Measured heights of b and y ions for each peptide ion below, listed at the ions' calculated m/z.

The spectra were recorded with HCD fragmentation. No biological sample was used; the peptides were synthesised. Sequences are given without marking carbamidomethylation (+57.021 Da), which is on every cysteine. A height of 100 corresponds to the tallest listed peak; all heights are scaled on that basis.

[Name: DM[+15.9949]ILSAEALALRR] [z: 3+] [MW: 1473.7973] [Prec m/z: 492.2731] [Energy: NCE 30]
m/z	Rel. Int.	ion
175.12	7	y1
263.07	37	b2
350.23	5	y6²⁺
376.15	9	b3
414.76	2	y7²⁺
450.27	8	y8²⁺
493.79	52	y9²⁺
515.34	1	y4
550.33	93	y10²⁺
606.87	100	y11²⁺
699.46	2	y6

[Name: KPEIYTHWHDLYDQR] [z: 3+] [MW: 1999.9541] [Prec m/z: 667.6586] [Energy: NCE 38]
m/z	Rel. Int.	ion
175.12	14	y1
226.15	8	b2
303.18	100	y2
355.20	3	b3
418.20	3	y3
468.28	2	b4
473.72	6	y7²⁺
566.76	2	y8²⁺
581.27	7	y4
635.29	6	y9²⁺
654.31	2	b10²⁺
685.82	3	y10²⁺
694.35	26	y5
732.39	12	b6
767.35	3	y11²⁺
809.38	25	y6
823.89	2	y12²⁺
869.45	5	b7
888.41	1	y13²⁺
936.94	3	y14²⁺
946.44	28	y7
1055.53	2	b8
1132.52	18	y8
1269.58	6	y9
1370.62	3	y10
1533.69	2	y11

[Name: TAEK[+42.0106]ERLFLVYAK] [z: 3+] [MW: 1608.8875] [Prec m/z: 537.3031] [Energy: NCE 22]
m/z	Rel. Int.	ion
173.09	18	b2
302.13	2	b3
379.20	2	b6²⁺
381.21	1	y3
435.74	2	b7²⁺
472.24	1	b4
480.28	3	y4
505.31	2	y8²⁺
509.27	2	b8²⁺
565.81	1	b9²⁺
569.83	7	y9²⁺
593.37	3	y5
654.89	16	y10²⁺
719.41	100	y11²⁺
740.43	2	y6
754.93	21	y12²⁺

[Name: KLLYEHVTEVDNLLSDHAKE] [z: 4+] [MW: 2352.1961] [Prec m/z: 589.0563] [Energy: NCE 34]
m/z	Rel. Int.	ion
148.06	46	y1
242.19	9	b2
242.63	5	y4²⁺
276.16	17	y2
300.14	3	y5²⁺
343.66	15	y6²⁺
347.19	14	y3
355.27	6	b3
392.72	26	b6²⁺
400.20	15	y7²⁺
442.26	8	b7²⁺
456.74	4	y8²⁺
484.25	32	y4
492.78	12	b8²⁺
513.76	2	y9²⁺
518.33	3	b4
557.30	43	b9²⁺
599.28	15	y5
606.83	23	b10²⁺
620.81	5	y11²⁺
647.38	13	b5
664.35	81	b11²⁺
685.33	5	y12²⁺
686.31	100	y6
693.36	8	b18³⁺
704.68	5	y18³⁺
721.37	65	b12²⁺
735.86	7	y13²⁺
736.05	2	b19³⁺
742.37	4	y19³⁺
777.91	11	b13²⁺
784.44	22	b6
799.39	57	y7
883.50	8	b7
912.48	6	y8
918.44	2	y16²⁺
984.55	4	b8
1026.52	3	y9
1113.59	5	b9
1141.55	4	y10
1240.62	3	y11
1327.69	2	b11

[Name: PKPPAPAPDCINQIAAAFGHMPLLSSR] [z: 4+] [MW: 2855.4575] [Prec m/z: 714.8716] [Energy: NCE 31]
m/z	Rel. Int.	ion
175.12	3	y1
226.15	28	b2
262.15	2	y2
294.68	3	b6²⁺
323.21	1	b3
330.20	4	b7²⁺
336.71	10	y6²⁺
349.18	7	y3
402.23	3	y7²⁺
436.24	5	b9²⁺
462.27	8	y4
470.76	11	y8²⁺
491.30	8	b5
499.27	6	y9²⁺
516.25	13	b10²⁺
572.79	14	b11²⁺
575.35	4	y5
608.32	13	y11²⁺
609.33	2	y17³⁺
629.82	10	b12²⁺
643.84	20	y12²⁺
659.39	19	b7
672.40	100	y6
679.36	69	y13²⁺
685.35	18	b20³⁺
693.85	15	b13²⁺
729.03	2	b21³⁺
733.37	15	y20³⁺
735.90	31	y14²⁺
750.39	6	b14²⁺
785.91	2	b15²⁺
789.40	2	y22³⁺
799.93	12	y15²⁺
803.44	21	y7
821.42	2	b16²⁺
845.43	1	y24³⁺
856.94	31	b17²⁺
871.47	5	b9
877.78	10	y25³⁺
913.49	5	y17²⁺
940.50	9	y8
958.99	7	b19²⁺
993.51	3	y18²⁺
997.52	12	y9
1027.52	3	b20²⁺
1031.50	6	b10
1051.02	2	y19²⁺
1093.04	1	b21²⁺
1099.55	5	y20²⁺
1144.59	12	y10
1215.63	5	y11
1258.62	3	b12
1286.67	4	y12
1357.70	4	y13

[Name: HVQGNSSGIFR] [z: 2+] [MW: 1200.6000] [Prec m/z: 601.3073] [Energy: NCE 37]
m/z	Rel. Int.	ion
175.12	16	y1
237.13	45	b2
322.19	4	y2
365.19	1	b3
435.27	1	y3
492.29	4	y4
579.32	4	y5
666.36	7	y6
767.34	3	b8
780.40	6	y7
837.42	36	y8
880.43	1	b9
965.48	100	y9
1064.55	42	y10

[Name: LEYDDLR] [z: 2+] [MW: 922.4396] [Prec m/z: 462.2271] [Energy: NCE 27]
m/z	Rel. Int.	ion
175.12	3	y1
243.13	35	b2
288.20	30	y2
341.16	3	y5²⁺
403.23	8	y3
518.26	12	y4
681.32	100	y5
810.36	32	y6

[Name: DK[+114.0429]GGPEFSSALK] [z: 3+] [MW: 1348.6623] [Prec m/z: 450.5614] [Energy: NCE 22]
m/z	Rel. Int.	ion
147.11	11	y1
236.61	5	b4²⁺
253.15	7	y5²⁺
260.20	7	y2
285.14	9	b5²⁺
326.69	29	y6²⁺
331.23	8	y3
349.66	32	b6²⁺
358.17	16	b2
418.27	31	y4
423.19	9	b7²⁺
439.73	33	y8²⁺
466.71	5	b8²⁺
468.25	2	y9²⁺
472.22	43	b4
496.76	6	y10²⁺
505.30	100	y5
569.27	8	b5
652.37	97	y6
698.31	67	b6
781.41	16	y7
845.38	7	b7
878.46	5	y8

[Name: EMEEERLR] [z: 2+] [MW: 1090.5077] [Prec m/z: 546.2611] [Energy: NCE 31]
m/z	Rel. Int.	ion
175.12	100	y1
261.09	9	b2
287.18	25	y4²⁺
288.20	14	y2
351.70	27	y5²⁺
416.22	8	y6²⁺
444.30	9	y3
481.74	51	y7²⁺
573.35	5	y4
831.43	6	y6
917.40	9	b7

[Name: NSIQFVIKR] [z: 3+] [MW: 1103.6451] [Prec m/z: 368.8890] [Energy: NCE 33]
m/z	Rel. Int.	ion
175.12	75	y1
202.08	7	b2
208.65	7	y3²⁺
258.19	12	y4²⁺
303.21	55	y2
315.17	1	b3
331.72	19	y5²⁺
395.75	8	y6²⁺
416.30	100	y3
452.29	3	y7²⁺
515.37	64	y4
662.43	64	y5
790.49	28	y6

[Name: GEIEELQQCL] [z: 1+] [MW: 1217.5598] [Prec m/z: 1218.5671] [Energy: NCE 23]
m/z	Rel. Int.	ion
292.13	6	y2
300.16	3	b3
420.19	18	y3
429.20	5	b4
548.25	57	y4
558.24	24	b5
661.33	32	y5
671.32	50	b6
790.38	17	y6
799.38	77	b7
919.42	14	y7
927.44	100	b8
1032.50	9	y8
1087.47	72	b9

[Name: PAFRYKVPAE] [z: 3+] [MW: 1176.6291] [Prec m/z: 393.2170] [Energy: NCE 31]
m/z	Rel. Int.	ion
148.06	100	y1
169.10	50	b2
219.10	19	y2
236.64	3	b4²⁺
316.15	53	y3
318.17	1	b5²⁺
382.22	47	b6²⁺
415.22	4	y4
431.74	91	y7²⁺
472.27	6	b4
480.28	11	b8²⁺
505.28	12	y8²⁺
515.80	9	b9²⁺
540.80	42	y9²⁺
635.33	4	b5
763.42	32	b6
862.48	27	y7

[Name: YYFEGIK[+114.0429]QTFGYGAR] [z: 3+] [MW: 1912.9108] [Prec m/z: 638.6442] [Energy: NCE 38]
m/z	Rel. Int.	ion
175.12	23	y1
246.16	4	y2
303.18	22	y3
327.13	34	b2
466.24	18	y4
474.20	4	b3
523.26	92	y5
571.29	14	y9²⁺
603.24	2	b4
627.83	3	y10²⁺
656.34	2	y11²⁺
660.27	2	b5
670.33	75	y6
771.38	100	y7
899.44	86	y8
1141.57	45	y9
1254.66	4	y10
1311.68	13	y11
1440.72	4	y12

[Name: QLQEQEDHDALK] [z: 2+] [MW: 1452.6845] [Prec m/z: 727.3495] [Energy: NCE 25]
m/z	Rel. Int.	ion
147.11	40	y1
242.15	40	b2
331.23	40	y3
370.21	20	b3
583.32	40	y5
606.78	60	y10²⁺
663.32	40	y11²⁺
698.35	40	y6
827.39	40	y7
955.45	40	y8
1084.49	80	y9
1194.50	20	b10
1212.55	100	y10
1307.59	20	b11